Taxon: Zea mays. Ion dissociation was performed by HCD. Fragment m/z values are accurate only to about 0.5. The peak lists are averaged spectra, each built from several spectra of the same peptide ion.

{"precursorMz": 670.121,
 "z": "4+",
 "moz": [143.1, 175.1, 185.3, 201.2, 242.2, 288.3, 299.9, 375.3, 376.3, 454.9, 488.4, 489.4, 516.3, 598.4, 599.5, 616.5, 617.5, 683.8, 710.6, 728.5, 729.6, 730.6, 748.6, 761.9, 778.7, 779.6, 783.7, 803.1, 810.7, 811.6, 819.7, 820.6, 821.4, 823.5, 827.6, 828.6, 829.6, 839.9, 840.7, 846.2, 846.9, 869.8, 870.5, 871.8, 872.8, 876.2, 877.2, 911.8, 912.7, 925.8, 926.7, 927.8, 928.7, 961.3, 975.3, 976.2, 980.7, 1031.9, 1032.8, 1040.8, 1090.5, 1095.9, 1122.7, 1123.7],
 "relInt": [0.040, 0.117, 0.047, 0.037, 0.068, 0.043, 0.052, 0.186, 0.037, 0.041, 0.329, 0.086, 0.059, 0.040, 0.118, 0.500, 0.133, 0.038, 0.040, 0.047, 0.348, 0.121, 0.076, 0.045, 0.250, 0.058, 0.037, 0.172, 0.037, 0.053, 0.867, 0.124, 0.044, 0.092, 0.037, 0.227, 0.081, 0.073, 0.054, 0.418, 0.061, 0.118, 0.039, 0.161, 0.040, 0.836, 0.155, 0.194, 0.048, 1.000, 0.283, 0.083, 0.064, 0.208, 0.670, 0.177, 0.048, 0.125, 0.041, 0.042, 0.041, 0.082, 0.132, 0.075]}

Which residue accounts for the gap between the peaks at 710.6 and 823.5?
Taking the difference yields 112.9, in agreement with leucine or isoleucine (L/I), residue mass 113.1.

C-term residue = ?
R = arginine.

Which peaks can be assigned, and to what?
175.1: y1, 288.3: y2, 375.3: y3, 488.4: y4, 616.5: y5, 729.6: y6, 828.6: y7, 1040.8: y9, 778.7: y13(2+), 871.8: y15(2+), 1090.5: y19(2+), 803.1: y21(3+), 846.2: y22(3+), 869.8: y23(3+), 143.1: b2, 710.6: b7, 823.5: b8, 1122.7: b11, 761.9: b14(2+), 819.7: b15(2+), 876.2: b16(2+), 925.8: b17(2+), 975.3: b18(2+), 1031.9: b19(2+), 1095.9: b20(2+), 598.4: y5-18, 599.5: y5-17, 811.6: y7-17, 376.3: y3 M+1, 489.4: y4 M+1, 617.5: y5 M+1, 730.6: y6 M+1, 829.6: y7 M+1, 1123.7: b11 M+1

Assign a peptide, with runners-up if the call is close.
{"AAEARPNLLADERDDIVVLQLSLR": "high, 99%"}

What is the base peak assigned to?
Identity of m/z 925.8: b17(2+) - the first 17 residues (AAEARPNLLADERDDIV), charge 2+.

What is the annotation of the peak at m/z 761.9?
m/z 761.9 is identified as b14(2+), representing the first 14 residues (AAEARPNLLADERD), charge 2+.

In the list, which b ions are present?
b2, b7, b8, b11, b14, b15, b16, b17, b18, b19 and b20.

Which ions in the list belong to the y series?
y1, y2, y3, y4, y5, y6, y7, y9, y13, y15, y19, y21, y22 and y23.